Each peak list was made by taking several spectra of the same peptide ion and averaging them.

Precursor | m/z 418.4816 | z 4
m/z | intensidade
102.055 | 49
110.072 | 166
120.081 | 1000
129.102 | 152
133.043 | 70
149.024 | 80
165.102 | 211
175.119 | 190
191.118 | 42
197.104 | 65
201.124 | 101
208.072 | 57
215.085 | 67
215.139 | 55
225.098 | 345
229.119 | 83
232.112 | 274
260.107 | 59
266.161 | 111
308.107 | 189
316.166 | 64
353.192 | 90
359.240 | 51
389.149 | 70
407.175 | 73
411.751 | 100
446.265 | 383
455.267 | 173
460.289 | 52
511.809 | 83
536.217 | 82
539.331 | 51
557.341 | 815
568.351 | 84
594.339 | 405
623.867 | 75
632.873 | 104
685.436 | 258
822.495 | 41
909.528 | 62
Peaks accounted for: imm E = 102.055; imm H = 110.072; imm F = 120.081; imm C(cam) = 133.043; y_1 = 175.119; int SH-CO = 197.104; int LS = 201.124; int SH = 225.098; int VE = 229.119; int C[Carbamidomethyl]V-CO = 232.112; int C[Carbamidomethyl]V = 260.107; int HK = 266.161; b_2 = 308.107; int SHK = 353.192; y_3 = 359.240; int C[Carbamidomethyl]VE = 389.149; b_3 = 407.175; y_7^2+ = 411.751; y_8-H2O^2+ = 446.265; y_8^2+ = 455.267; y_4 = 460.289; y_9^2+ = 511.809; b_4 = 536.217; y_5-H2O = 539.331; y_5 = 557.341; y_10^2+ = 568.351; y_11-H2O^2+ = 623.867; y_11^2+ = 632.873; y_6 = 685.436; y_7 = 822.495; y_8 = 909.528
Sequence: FC[Carbamidomethyl]VELLSHKPTAIR, very high
Modified residues: carbamidomethylation on C2
Theoretical neutral mass: 1669.8974 Da
Bonds covered: 11 of 13

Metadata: Sample source (organism): Escherichia coli. Fragmentation was carried out by HCD.